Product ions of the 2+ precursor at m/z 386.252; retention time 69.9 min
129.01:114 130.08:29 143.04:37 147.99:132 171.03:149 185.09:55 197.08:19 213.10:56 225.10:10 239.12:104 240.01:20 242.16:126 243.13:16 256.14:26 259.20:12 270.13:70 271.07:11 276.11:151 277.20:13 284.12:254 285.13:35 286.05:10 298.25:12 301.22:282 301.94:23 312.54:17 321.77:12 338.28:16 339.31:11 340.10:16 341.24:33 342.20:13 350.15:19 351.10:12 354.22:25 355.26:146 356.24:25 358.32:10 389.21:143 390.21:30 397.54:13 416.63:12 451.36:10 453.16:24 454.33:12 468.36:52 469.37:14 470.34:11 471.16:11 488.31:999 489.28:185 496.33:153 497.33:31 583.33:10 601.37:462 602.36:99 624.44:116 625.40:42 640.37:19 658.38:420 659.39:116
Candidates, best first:
  LGIVLKE	99%
Modified residues: none
Intensity explained: 79%
Backbone bonds with an ion: 6 of 6
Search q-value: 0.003
Protein match: Cytochrome c oxidase subunit 6, mitochondrial (cox6, Q9UTF6)
Protein positions: 130-136
Fragment matches: 147.99 [y1] | 276.11 [y2] | 389.21 [y3] | 488.31 [y4] | 601.37 [y5] | 301.22 [y5++] | 658.38 [y6] | 171.03 [b2] | 284.12 [b3] | 496.33 [b5] | 624.44 [b6] | 143.04 [a2] | 256.14 [a3] | 355.26 [a4] | 468.36 [a5] | 390.21 [y3 M+1] | 489.28 [y4 M+1] | 497.33 [b5 M+1] | 602.36 [y5 M+1] | 625.40 [b6 M+1] | 659.39 [y6 M+1]

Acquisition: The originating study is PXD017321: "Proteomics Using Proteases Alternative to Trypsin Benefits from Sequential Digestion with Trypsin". Taxon: Schizosaccharomyces pombe OY26. Recorded for this sample: strain: oy26; material: whole cell lysate; extract: in-gel digest with GluC. Digestion of the proteins employed Glu-C. How were the spectra acquired? On LTQ Orbitrap Elite, using CID. Fragment masses are of low resolution, good to about 0.5 m/z.